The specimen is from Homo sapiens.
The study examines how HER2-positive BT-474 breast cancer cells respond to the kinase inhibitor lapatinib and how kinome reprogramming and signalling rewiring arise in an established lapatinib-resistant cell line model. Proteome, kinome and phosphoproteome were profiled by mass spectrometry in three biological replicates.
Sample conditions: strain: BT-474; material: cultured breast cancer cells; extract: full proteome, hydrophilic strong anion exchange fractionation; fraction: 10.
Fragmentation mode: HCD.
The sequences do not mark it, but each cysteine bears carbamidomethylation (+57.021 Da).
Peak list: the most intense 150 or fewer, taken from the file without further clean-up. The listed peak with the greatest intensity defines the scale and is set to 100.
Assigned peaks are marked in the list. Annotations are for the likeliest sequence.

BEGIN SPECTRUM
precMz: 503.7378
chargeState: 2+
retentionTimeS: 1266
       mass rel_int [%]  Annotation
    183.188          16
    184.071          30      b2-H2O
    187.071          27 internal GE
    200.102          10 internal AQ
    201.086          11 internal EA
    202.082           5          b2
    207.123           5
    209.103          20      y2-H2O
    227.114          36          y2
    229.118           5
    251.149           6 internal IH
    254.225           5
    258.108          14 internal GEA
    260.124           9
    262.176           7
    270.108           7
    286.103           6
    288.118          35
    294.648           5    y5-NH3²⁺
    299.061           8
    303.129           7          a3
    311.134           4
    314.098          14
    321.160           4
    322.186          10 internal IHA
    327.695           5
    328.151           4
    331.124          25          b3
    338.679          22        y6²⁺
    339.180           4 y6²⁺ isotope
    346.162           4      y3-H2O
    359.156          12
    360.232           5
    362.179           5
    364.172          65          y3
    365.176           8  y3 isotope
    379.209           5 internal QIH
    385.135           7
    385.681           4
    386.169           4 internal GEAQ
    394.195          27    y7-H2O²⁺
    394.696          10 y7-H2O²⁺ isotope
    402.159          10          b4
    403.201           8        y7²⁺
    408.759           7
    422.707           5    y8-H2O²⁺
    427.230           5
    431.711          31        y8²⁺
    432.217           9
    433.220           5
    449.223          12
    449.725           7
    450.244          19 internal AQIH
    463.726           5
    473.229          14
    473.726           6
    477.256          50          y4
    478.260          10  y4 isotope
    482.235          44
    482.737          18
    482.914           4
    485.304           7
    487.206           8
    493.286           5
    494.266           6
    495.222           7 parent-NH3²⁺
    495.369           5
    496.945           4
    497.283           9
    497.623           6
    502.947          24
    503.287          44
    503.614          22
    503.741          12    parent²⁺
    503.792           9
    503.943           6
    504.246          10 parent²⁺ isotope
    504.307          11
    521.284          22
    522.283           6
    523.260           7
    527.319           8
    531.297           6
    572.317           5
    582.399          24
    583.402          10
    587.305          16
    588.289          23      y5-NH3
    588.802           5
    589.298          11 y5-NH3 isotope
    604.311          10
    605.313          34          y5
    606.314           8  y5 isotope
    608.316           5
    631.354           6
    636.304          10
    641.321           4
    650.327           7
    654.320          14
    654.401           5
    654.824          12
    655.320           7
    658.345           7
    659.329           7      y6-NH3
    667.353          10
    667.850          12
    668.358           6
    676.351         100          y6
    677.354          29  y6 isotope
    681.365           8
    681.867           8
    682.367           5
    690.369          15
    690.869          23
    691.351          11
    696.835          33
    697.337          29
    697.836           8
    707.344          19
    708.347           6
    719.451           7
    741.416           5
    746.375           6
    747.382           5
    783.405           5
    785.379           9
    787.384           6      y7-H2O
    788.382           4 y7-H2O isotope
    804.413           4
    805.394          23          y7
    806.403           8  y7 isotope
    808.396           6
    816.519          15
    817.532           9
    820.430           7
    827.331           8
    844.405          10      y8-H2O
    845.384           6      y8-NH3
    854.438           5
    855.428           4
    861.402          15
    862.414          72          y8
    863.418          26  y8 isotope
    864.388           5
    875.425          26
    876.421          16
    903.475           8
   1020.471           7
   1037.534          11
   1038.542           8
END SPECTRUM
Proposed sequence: (carb)-TGEAQIHAH 0.99
Modifications: carbamylation on the N-terminus
Intensity explained: 46%
Backbone bonds with an ion: 7 of 8
Protein: GDP-fucose protein O-fucosyltransferase 1 (POFUT1, Q9H488)
Observed mass: 1005.461 Da